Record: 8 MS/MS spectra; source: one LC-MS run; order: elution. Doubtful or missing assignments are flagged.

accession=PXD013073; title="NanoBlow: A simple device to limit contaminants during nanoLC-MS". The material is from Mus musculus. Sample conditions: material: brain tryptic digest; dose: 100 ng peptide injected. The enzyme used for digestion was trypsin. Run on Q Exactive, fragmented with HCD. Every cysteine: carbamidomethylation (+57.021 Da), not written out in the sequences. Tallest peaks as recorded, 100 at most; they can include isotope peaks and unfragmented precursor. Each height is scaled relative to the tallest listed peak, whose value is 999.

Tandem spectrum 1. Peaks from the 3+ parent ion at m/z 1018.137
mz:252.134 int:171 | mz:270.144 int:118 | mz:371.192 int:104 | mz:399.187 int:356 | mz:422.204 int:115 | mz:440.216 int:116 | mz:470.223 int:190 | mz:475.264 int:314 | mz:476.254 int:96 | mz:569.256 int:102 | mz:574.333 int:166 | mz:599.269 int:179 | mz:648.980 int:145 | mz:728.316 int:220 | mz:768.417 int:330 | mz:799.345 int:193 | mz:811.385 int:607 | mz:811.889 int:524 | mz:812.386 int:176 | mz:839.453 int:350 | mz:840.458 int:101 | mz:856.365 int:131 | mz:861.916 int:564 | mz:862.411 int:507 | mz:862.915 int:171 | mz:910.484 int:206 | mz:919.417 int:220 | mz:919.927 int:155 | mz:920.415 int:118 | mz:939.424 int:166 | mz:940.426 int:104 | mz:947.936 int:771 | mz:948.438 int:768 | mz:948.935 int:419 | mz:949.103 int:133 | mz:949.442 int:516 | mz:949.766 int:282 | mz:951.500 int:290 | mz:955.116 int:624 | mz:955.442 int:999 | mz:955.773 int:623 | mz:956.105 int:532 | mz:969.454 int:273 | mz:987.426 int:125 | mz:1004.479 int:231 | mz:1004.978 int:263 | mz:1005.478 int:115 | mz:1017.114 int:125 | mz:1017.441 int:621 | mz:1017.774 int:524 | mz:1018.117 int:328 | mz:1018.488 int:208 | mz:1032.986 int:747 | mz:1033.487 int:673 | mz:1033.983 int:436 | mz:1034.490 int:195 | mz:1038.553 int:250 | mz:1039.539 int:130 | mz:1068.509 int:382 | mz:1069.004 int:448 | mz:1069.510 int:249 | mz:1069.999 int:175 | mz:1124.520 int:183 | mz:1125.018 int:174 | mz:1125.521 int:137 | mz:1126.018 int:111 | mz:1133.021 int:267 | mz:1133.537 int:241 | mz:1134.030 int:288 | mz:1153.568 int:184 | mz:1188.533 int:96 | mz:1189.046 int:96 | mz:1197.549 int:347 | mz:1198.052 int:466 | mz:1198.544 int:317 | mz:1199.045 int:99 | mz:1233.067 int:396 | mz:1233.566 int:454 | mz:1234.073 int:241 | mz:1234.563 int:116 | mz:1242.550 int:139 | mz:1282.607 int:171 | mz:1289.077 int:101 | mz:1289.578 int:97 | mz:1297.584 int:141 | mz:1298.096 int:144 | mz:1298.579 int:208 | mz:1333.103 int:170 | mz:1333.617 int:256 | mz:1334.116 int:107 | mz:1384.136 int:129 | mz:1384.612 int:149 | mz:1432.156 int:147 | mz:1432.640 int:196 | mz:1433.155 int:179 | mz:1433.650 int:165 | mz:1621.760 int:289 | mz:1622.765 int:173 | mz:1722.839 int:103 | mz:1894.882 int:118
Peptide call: ERM[Oxidation]EKLEGYWGEAQSLCQAVDEHLR at M+2
Probability correct: 50%
Explained peaks: 768.417 = y6+, 839.453 = y7+, 1124.520 = y19++, 1133.021 = b19-H2O++, 840.458 = y7+ iso1, 1125.018 = y19++ iso1, 1125.521 = y19++ iso2, 1126.018 = y19++ iso3

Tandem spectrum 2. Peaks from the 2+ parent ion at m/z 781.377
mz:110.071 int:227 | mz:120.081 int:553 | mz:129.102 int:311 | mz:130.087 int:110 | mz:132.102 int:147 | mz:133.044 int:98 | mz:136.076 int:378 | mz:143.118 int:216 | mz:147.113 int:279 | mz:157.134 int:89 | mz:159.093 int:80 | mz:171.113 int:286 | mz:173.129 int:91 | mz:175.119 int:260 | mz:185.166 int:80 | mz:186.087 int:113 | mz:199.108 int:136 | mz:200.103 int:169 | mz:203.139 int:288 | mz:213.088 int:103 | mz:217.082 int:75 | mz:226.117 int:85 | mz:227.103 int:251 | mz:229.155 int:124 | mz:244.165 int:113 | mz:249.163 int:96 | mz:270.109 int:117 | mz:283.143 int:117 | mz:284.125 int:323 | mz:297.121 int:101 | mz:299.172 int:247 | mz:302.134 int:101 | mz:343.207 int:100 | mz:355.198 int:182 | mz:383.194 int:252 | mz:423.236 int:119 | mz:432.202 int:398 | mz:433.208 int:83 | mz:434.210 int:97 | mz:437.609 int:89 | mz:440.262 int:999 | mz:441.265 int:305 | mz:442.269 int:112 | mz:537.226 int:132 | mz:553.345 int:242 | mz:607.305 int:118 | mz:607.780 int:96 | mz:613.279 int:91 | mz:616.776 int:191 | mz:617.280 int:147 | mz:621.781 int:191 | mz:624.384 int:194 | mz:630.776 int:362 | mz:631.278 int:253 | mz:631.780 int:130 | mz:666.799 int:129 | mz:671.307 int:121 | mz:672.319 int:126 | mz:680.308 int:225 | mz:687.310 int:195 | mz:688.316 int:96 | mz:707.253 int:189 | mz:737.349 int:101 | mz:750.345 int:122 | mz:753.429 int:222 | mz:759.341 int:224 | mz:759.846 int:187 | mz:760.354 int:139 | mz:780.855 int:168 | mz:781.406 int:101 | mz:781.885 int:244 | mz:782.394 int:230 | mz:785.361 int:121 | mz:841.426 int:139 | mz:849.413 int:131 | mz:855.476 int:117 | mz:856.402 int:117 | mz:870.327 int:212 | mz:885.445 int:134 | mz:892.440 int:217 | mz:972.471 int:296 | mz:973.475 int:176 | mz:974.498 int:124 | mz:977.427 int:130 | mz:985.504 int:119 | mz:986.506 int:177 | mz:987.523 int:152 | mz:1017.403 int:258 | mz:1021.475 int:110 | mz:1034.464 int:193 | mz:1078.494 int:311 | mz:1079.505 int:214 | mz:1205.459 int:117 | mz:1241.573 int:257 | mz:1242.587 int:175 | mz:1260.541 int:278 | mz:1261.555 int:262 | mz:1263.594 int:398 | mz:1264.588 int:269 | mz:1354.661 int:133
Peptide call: VAQGQGEGEVGPEVAL, carrying a sodium ion in place of a proton (+21.982 Da) at an undetermined site
Probability correct: 90%
Explained peaks: 132.102 = y1+, 203.139 = y2+, 892.440 = y9+, 1021.475 = y10+, 1078.494 = y11+, 1263.594 = y13+, 171.113 = b2+, 299.172 = b3+, 977.427 = b10+, 1034.464 = b11+, 1260.541 = b13+, 143.118 = a2+, 1079.505 = y11+ iso1, 1261.555 = b13+ iso1, 1264.588 = y13+ iso1

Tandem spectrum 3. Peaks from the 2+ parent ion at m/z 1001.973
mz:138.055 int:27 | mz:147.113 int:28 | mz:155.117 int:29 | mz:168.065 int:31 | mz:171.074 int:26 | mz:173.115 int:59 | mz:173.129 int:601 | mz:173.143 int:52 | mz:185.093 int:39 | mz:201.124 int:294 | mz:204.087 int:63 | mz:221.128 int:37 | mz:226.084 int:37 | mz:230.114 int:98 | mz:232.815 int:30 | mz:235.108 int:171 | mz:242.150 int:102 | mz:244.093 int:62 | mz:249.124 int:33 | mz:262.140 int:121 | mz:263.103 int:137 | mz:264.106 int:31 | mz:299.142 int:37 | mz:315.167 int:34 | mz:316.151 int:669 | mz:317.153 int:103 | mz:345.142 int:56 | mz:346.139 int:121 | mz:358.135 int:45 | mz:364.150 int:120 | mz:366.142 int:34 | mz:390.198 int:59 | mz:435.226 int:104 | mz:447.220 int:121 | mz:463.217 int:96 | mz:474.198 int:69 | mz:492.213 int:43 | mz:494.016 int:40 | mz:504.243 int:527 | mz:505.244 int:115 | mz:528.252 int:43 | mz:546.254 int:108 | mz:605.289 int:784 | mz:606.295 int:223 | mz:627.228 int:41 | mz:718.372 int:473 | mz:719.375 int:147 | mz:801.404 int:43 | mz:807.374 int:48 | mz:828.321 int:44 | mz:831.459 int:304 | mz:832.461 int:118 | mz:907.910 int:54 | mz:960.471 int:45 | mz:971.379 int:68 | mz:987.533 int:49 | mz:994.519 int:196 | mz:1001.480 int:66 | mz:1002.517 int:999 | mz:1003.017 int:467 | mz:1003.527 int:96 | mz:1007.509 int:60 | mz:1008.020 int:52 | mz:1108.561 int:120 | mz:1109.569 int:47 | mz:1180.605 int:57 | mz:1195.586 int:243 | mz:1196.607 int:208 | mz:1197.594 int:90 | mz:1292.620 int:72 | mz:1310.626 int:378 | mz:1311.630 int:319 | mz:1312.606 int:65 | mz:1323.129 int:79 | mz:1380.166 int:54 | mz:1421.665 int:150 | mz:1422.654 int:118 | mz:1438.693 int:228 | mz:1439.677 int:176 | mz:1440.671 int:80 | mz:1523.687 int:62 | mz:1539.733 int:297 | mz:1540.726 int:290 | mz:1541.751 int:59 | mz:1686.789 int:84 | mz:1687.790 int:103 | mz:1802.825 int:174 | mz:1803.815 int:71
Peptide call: TVDFTQDSNYLLTGGQDK at M+1
Probability correct: 80%
Next best: TVDFTQ[Deamidated]DSNYLLTGGQDK (10%)
Explained peaks, assuming the first: 147.113 = y1+, 262.140 = y2+, 390.198 = y3+, 447.220 = y4+, 504.243 = y5+, 605.289 = y6+, 718.372 = y7+, 831.459 = y8+, 994.519 = y9+, 1108.561 = y10+, 1195.586 = y11+, 1310.626 = y12+, 1438.693 = y13+, 1539.733 = y14+, 1686.789 = y15+, 201.124 = b2+, 316.151 = b3+, 463.217 = b4+, 1292.620 = y12-H2O+, 1421.665 = y13-NH3+, 546.254 = b5-H2O+, 173.129 = a2+, 435.226 = a4+, 1001.480 = prec++, 221.128 = int. FT-CO, 230.114 = int. TQ, 235.108 = int. DF-CO, 244.093 = int. QD, 249.124 = int. FT, 263.103 = int. DF, 345.142 = int. TQD, 346.139 = int. DFT-H2O, 358.135 = int. GGQD, 364.150 = int. DFT, 264.106 = int. DF iso1, 317.153 = b3+ iso1, 505.244 = y5+ iso1, 606.295 = y6+ iso1, 719.375 = y7+ iso1, 832.461 = y8+ iso1, 1109.569 = y10+ iso1, 1311.630 = y12+ iso1, 1540.726 = y14+ iso1, 1687.790 = y15+ iso1

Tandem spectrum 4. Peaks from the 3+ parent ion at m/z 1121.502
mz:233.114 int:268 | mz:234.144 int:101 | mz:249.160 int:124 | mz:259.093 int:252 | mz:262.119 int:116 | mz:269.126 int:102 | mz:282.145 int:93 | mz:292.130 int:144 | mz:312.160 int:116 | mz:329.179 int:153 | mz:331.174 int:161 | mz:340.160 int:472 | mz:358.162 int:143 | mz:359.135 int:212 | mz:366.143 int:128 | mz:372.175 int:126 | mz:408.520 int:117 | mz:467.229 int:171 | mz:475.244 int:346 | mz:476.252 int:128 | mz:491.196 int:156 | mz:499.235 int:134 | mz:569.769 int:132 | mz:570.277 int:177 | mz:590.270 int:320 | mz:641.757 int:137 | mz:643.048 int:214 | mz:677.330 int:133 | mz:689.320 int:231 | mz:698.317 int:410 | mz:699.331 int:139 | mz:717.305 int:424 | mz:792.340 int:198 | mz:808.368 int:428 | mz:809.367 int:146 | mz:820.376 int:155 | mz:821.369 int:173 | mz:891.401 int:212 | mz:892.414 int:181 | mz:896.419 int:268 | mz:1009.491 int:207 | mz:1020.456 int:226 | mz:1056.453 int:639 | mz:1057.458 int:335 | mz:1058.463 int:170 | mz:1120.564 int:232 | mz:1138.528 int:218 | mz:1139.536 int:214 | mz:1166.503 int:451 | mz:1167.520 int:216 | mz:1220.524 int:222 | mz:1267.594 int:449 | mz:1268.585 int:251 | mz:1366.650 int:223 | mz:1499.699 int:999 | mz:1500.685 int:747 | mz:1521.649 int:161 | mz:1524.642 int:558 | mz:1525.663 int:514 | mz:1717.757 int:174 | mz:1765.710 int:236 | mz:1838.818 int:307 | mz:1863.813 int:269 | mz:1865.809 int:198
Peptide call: LYQSAGGMPGGM[Oxidation]PGGFPGGGAPPSGGASSGPTIEEVD
Probability correct: 30%
Next best: LYQSAGGMP[Oxidation]GGMPGGFPGGGAPPSGGASSGPTIEEVD (10%)
Explained peaks, assuming the first: 233.114 = y2+, 491.196 = y4+, 1499.699 = y16+, 1838.818 = y21+, 677.330 = b7+, 808.368 = b8+, 1166.503 = b12+, 1524.642 = b16+, 1863.813 = b21+, 1717.757 = b19-H2O+, 249.160 = a2+, 262.119 = int. GGF, 269.126 = int. PGGG, 282.145 = int. PPS, 340.160 = int. PGGGA, 358.162 = int. EEV, 372.175 = int. IEE, 467.229 = int. PPSGGA, 570.277 = int. PTIEE, 809.367 = b8+ iso1

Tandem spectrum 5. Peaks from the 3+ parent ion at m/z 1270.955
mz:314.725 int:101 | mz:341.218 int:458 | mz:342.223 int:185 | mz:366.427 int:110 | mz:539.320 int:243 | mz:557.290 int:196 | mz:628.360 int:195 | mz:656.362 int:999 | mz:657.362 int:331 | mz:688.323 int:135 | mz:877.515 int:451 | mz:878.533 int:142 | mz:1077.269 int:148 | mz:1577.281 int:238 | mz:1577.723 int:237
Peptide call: KAEEVVPPAM[Oxidation]YQFSQYVCQQTGLEMPQLPTPPK at M+3
Probability correct: 20%
Next best: KAEEVVPPAMYQFSQYVCQQTGLEM[Oxidation]PQLPTPPK at M+3 (15%); KAEEVVPPAM[Oxidation]YQ[Deamidated]FSQYVCQQTGLEMPQLPTPPK at M+2 (5%); KAEEVVPPAM[Oxidation]YQFSQYVCQQ[Deamidated]TGLEMPQLPTPPK at M+2 (5%)
Explained peaks, assuming the first: 341.218 = y3+, 539.320 = y5+, 877.515 = y8+, 557.290 = b5+, 656.362 = b6+, 342.223 = y3+ iso1, 657.362 = b6+ iso1

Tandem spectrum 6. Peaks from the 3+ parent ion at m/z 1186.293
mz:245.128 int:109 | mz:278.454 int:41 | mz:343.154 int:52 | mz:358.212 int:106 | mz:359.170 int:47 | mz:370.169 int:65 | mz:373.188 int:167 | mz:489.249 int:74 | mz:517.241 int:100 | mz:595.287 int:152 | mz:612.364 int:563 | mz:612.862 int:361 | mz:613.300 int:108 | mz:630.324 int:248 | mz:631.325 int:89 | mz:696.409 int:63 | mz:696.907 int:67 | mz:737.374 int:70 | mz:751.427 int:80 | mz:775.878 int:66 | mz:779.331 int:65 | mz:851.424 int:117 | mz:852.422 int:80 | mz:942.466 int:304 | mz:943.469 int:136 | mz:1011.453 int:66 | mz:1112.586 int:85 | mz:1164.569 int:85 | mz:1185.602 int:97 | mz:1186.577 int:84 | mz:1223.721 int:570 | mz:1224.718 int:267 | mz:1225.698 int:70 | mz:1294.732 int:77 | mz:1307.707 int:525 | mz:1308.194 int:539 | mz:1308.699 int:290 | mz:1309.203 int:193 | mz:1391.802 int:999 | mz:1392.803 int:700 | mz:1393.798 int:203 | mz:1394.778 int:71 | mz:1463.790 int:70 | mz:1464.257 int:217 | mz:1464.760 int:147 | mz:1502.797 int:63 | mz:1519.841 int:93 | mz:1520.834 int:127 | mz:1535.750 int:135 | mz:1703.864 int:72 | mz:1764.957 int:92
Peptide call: ASNPFLPSGAPPTGPSVTNPFQ[Deamidated]PAPPATLTLNQLR
Probability correct: 55%
Next best: ASNPFLPSGAPPTGPSVTNPFQPAPPATLTLNQLR at M+1 (30%)
Explained peaks, assuming the first: 1223.721 = y11+, 612.364 = y11++, 1294.732 = y12+, 1391.802 = y13+, 696.409 = y13++, 1520.834 = y14+, 1764.957 = y16+, 1464.257 = y29++, 370.169 = b4+, 517.241 = b5+, 630.324 = b6+, 942.466 = b10+, 613.300 = b6-NH3+, 245.128 = a3+, 358.212 = int. PFL, 359.170 = int. NPF, 612.862 = y11++ iso1, 631.325 = b6+ iso1, 696.907 = y13++ iso1, 943.469 = b10+ iso1, 1224.718 = y11+ iso1, 1392.803 = y13+ iso1, 1393.798 = y13+ iso2, 1464.760 = y29++ iso1

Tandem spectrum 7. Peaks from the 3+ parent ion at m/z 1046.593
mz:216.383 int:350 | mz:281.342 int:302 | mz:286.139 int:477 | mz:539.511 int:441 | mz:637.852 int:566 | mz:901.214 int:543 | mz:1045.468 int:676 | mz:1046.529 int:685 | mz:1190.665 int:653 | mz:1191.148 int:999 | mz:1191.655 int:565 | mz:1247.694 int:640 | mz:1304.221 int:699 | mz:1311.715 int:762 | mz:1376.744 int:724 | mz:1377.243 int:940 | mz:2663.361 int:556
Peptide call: GLEMLVLTATPVTPKALLHFNSICRNLK at M+1
Probability correct: 60%
Explained peaks: 1191.148 = y21++, 1247.694 = y22++, 1304.221 = b24++, 1191.655 = y21++ iso1

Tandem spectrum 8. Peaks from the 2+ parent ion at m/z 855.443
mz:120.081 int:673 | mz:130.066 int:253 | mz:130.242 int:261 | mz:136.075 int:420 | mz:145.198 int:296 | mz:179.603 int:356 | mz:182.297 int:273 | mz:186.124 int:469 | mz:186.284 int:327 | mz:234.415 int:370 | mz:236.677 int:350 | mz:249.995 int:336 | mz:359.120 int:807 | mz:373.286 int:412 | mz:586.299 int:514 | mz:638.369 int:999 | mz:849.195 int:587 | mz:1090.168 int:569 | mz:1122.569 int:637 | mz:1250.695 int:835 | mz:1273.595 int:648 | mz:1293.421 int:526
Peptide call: EITDKITTDEM[Oxidation]IKR at M+1
Probability correct: 55%
Explained peaks: 1122.569 = y9+, 1250.695 = y10+